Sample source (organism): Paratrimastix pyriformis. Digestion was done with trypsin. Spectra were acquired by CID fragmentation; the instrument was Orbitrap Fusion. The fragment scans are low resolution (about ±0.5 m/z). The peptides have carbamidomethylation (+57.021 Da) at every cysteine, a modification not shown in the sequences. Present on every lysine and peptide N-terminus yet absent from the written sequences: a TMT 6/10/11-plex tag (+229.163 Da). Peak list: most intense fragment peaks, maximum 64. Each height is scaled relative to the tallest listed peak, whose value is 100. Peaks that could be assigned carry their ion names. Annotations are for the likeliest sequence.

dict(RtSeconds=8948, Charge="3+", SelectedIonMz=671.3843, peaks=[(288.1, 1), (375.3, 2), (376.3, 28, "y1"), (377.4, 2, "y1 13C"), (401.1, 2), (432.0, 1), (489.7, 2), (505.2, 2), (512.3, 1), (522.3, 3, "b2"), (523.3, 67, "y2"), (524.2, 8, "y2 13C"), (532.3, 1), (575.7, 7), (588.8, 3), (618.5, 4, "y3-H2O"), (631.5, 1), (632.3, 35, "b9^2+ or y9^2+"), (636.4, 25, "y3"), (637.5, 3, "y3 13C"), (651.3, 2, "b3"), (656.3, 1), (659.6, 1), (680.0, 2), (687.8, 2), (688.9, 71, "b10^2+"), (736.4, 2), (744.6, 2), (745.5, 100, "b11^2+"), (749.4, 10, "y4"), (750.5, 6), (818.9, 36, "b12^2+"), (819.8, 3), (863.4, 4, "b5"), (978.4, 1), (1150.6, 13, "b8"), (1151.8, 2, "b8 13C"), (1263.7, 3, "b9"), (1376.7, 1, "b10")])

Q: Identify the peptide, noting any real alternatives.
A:
1. EYEVLDGDILLFK [secure]

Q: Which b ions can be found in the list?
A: b2, b3, b5, b8, b9, b10, b11 and b12.

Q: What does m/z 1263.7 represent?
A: You are looking at b9 at m/z 1263.7, which corresponds to the first 9 residues (EYEVLDGDI), charge 1+.

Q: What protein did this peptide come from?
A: Obg-like ATPase 1 (PAPYR_10130, A0ABQ8U9G6), residues 391 to 403.